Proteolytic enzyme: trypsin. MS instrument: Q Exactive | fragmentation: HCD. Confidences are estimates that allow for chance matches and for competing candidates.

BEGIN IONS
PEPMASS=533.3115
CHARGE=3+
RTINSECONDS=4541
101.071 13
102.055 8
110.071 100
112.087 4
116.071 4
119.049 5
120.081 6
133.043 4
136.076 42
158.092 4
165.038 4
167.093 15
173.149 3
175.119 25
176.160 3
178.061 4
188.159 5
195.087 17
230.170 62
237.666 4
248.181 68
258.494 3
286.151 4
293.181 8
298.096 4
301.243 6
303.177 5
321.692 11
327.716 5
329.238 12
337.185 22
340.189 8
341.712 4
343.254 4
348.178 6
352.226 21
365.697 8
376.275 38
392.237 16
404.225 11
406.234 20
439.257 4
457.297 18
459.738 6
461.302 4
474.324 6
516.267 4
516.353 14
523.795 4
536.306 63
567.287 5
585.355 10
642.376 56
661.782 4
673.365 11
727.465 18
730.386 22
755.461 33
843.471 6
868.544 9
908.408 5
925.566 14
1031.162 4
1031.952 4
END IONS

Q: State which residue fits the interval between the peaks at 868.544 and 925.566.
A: Subtraction gives 57.022, which matches the residue mass of glycine (G) (57.021).

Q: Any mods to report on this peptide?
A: Yes. The peptide carries the following: a TMT 6/10/11-plex tag on the N-terminus, carbamidomethylation on C9 and a TMT 6/10/11-plex tag on K10.

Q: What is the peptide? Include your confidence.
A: (tmt)-VQQGLLGHC(cam)K(tmt) (confident)

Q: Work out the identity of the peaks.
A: y1 +K(tmt) 376.275; y2 +C(cam) 536.306; y3 +H 673.365; y3++ 337.185; y4 +G 730.386; y4++ 365.697; y5 +L 843.471; b1 +(tmt)-V 329.238; b2 +Q 457.297; b3 +Q 585.355; b4 +G 642.376; b5 +L 755.461; b6 +L 868.544; b7 +G 925.566; a1 301.243; a5 727.465; int. GH-CO 167.093; int. GH 195.087; int. HC(cam) 298.096; imm Q 101.071; imm H 110.071; imm C(cam) 133.043; intact tag 230.170

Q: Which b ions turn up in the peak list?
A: b1, b2, b3, b4, b5, b6 and b7.

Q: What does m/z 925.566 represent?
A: m/z 925.566 is due to b7, that is, the first 7 residues (VQQGLLG), charge 1+.